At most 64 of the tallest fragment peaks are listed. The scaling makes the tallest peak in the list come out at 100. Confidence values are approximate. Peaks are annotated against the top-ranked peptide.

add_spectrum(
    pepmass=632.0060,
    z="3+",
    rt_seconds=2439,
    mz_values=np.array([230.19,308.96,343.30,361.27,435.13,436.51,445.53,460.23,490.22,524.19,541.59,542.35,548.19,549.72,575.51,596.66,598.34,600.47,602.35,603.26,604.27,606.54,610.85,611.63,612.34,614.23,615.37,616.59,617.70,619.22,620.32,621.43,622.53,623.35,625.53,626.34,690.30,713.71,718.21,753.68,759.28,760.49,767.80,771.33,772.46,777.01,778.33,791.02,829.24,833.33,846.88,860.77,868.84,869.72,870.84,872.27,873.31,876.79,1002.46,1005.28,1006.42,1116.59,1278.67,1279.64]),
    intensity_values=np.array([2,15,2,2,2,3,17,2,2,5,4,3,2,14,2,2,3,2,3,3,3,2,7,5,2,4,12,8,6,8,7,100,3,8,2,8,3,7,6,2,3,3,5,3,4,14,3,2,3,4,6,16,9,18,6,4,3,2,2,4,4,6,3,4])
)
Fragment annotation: y2 (361.27); y3 (460.23); y4++ (308.96); y7++ (445.53); b2 (490.22); b3 (619.22); b4 (690.30); b10 (1278.67); b13++ (860.77); y4-H2O (598.34); y6-NH3 (771.33); b5-H2O (759.28)
Peptide: [TMT6plex]-LFEASVETGDRVWR
Certainty: firm
Molecular formula: C82[13C]4H133N22[15N]O25; Calculated mass: 1892.9948 Da; Precursor error: +0.7 ppm; Explained intensity: 18%; Bonds covered: 8 of 13; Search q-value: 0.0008; Measured neutral mass: 1892.996 Da; Residues the ladder does not order: L1-F2, S5-E7, T8-D10

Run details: This one is from Mus musculus. Liver proteomes from male and female mice of 58 Collaborative Cross inbred strains were profiled to study genetic and sex regulation of protein abundance and map protein QTLs. Samples were multiplexed in twelve TMT11plex sets with a pooled reference channel, each fractionated before LC-MS/MS. The sample: material: liver; strain: Collaborative Cross inbred strains (mixed); mixed: 10 Collaborative Cross mice of both sexes plus pooled reference channel. Proteins were subjected to digestion with trypsin. Mass spectrometer Orbitrap Fusion Lumos, fragmentation CID. Fragment tolerance: 0.5 m/z.